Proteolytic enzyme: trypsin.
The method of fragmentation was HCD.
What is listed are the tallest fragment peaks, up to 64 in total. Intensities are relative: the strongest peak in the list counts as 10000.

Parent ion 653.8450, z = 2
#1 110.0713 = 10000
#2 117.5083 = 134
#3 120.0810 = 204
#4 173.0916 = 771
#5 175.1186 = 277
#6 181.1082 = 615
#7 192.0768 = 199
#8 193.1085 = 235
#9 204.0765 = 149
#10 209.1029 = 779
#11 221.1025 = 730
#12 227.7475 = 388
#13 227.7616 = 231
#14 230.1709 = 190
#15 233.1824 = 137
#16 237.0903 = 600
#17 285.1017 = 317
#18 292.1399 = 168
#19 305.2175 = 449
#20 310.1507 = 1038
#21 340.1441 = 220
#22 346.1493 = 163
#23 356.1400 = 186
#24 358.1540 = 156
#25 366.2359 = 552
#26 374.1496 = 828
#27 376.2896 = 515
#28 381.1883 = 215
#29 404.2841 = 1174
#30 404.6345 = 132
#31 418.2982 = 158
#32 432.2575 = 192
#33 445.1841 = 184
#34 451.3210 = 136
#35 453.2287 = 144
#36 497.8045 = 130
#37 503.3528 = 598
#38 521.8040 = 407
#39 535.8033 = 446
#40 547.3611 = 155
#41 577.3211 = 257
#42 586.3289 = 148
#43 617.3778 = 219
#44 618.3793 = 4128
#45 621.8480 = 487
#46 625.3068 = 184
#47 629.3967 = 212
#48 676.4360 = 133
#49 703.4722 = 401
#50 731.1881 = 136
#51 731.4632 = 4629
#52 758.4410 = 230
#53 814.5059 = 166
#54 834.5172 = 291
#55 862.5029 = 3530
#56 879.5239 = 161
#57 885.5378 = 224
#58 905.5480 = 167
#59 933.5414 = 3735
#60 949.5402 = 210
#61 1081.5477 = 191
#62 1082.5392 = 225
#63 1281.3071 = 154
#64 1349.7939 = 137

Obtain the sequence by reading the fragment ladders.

With m/z 653.8450 and charge 2+, the precursor has a neutral mass of 1305.675 Da.

Start at 19.018 (water plus a proton) and follow the y series from the C-terminus:
y2 237.0903: +218.0725 = tentatively A + M(+15.99), or M + S, order unknown
y3 374.1496: +137.0593 = H
y4 445.1841: +71.0345 = A
Last y -> MH+ (whole peptide): 861.50 = a gap that this step does not resolve

From the N-terminus, the b series, with one proton (1.007) as its origin:
b1 404.2841: +403.2768 = V with the terminal +304.21
b2 503.3528: +99.0687 = V
b3 618.3793: +115.0265 = D
b4 731.4632: +113.0839 = L/I
b5 862.5029: +131.0397 = M
b6 933.5414: +71.0385 = A
From the final b ion to the full peptide (MH+, water subtracted): 355.13 = a gap that this step does not resolve

Putting the steps together: [TMTpro]-VVDLMAH[218.0725]. This is not a full sequence. Read L as L or I.

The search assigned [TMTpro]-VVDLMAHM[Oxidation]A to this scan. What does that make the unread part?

M[Oxidation]A weighs 218.073, for the gap of 218.0725.
Total: 1305.675 Da calculated, 1305.675 Da from the precursor.

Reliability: confident
Fragment ions:
m/z 110.07: H immonium
m/z 173.09: y2-CH4SO
m/z 181.11: int. AH-CO
m/z 209.10: int. AH
m/z 237.09: y2
m/z 285.10: int. HM[Oxidation]
m/z 305.22: tag ion
m/z 310.15: y3-CH4SO
m/z 340.14: int. MAH
m/z 356.14: y3-H2O
m/z 374.15: y3
m/z 376.29: a1
m/z 381.19: y4-CH4SO
m/z 404.28: b1
m/z 445.18: y4
m/z 453.23: int. LMAH
m/z 503.35: b2
m/z 535.80: b7(2+)
m/z 618.38: b3
m/z 621.85: parent-CH4SO(2+)
m/z 703.47: a4
m/z 731.46: b4
m/z 862.50: b5
m/z 905.55: a6
m/z 933.54: b6